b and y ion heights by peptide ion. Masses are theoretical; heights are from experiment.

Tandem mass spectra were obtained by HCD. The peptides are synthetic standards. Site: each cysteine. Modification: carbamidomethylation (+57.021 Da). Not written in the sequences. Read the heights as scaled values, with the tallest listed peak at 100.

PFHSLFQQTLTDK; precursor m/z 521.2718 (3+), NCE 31
147.113 93 y1
245.128 18 b2
262.140 40 y2
289.163 6 y5++
291.655 20 b5++
363.187 79 y3
365.190 19 b6++
382.187 31 b3
429.219 47 b7++
469.219 50 b4
476.271 54 y4
490.756 9 y8++
493.248 17 b8++
577.319 100 y5
582.303 77 b5
600.314 22 b10++
650.838 12 b11++
659.344 18 y11++
729.372 54 b6
732.878 11 y12++
833.436 23 y7
857.430 24 b7
980.505 8 y8

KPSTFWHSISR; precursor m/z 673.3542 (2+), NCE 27
175.119 9 y1
226.155 15 b2
560.780 16 y9++
599.326 16 y5
609.307 100 y10++
785.405 23 y6
932.474 12 y7
1033.521 19 y8
1120.553 28 y9
1217.606 39 y10

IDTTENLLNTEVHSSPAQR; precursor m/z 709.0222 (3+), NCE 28
175.119 20 y1
229.118 57 b2
330.166 21 b3
391.699 10 y7++
471.267 27 y4
556.278 27 y10++
558.299 22 y5
613.300 52 y11++
645.331 41 y6
669.842 100 y12++
726.384 35 y13++
782.390 44 y7
783.405 80 y14++
787.383 17 b7
847.926 83 y15++
881.459 16 y8
898.450 48 y16++
948.974 48 y17++
1006.488 71 y18++
1014.510 12 b9
1225.592 13 y11

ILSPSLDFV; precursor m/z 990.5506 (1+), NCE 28
227.175 4 b2
265.155 5 y2
314.207 7 b3
380.182 1 y3
411.260 4 b4
493.266 3 y4
498.292 12 b5
580.298 1 y5
611.376 11 b6
677.350 100 y6
726.403 14 b7
764.383 39 y7
873.472 10 b8
877.467 2 y8

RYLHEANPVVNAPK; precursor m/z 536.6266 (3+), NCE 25
147.113 2 y1
244.166 13 y2
285.661 19 b4++
315.203 3 y3
320.172 1 b2
350.182 50 b5++
362.721 42 y7++
385.701 54 b6++
419.743 6 y8++
429.246 4 y4
433.256 7 b3
442.722 100 b7++
455.261 1 y9++
491.249 16 b8++
519.783 1 y10++
528.314 20 y5
540.783 12 b9++
570.315 16 b4
588.312 2 y11++
590.317 6 b10++
627.382 8 y6
644.854 1 y12++
647.339 9 b11++
682.857 10 b12++
699.357 6 b5
724.435 59 y7
770.394 7 b6
838.478 21 y8
884.437 18 b7
909.515 12 y9
1038.558 2 y10
1080.558 1 b9

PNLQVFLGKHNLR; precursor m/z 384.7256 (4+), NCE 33
175.119 23 y1
212.103 72 b2
242.145 2 y6+++
270.156 41 y4++
288.203 9 y2
325.187 54 b3
334.204 11 y5++
362.714 56 y6++
402.246 35 y3
419.256 65 y7++
453.246 48 b4
492.791 25 y8++
539.305 100 y4
552.314 16 b5
667.400 11 y5
724.421 61 y6
837.505 9 y7

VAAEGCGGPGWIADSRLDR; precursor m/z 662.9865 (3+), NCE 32
171.113 42 b2
175.119 20 y1
242.150 23 b3
323.685 8 y5++
371.193 6 b4
416.717 3 y7++
473.259 7 y8++
566.299 4 y9++
643.336 15 y11++
646.363 10 y5
671.847 20 y12++
700.357 51 y13++
780.373 28 y14++
808.884 100 y15++
832.427 5 y7
873.405 39 y16++
908.923 40 y17++
944.442 18 y18++

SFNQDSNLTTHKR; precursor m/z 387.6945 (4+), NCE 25
175.119 29 y1
220.640 15 y3++
235.108 43 b2
252.489 5 y6+++
271.164 22 y4++
303.214 17 y2
319.514 3 y8+++
321.688 85 y5++
349.151 20 b3
357.856 1 y9+++
378.230 100 y6++
435.251 100 y7++
438.557 2 y11+++
440.273 31 y3
477.209 24 b4
478.767 100 y8++
536.281 33 y9++
541.320 51 y4
592.236 27 b5
600.310 2 y10++
623.278 2 b11++
642.368 67 y5
657.331 1 y11++
679.268 1 b6
755.452 8 y6
793.311 2 b7
869.495 2 y7

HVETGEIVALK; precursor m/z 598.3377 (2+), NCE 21
147.113 8 y1
237.135 89 b2
260.197 9 y2
331.234 8 y3
366.177 11 b3
433.224 12 b8++
467.225 3 b4
468.743 14 b9++
525.285 4 b10++
529.808 2 y10++
543.386 4 y5
653.289 4 b6
729.451 4 y7
766.373 3 b7
830.498 15 y8
936.479 14 b9
959.541 100 y9
1049.563 12 b10
1058.609 24 y10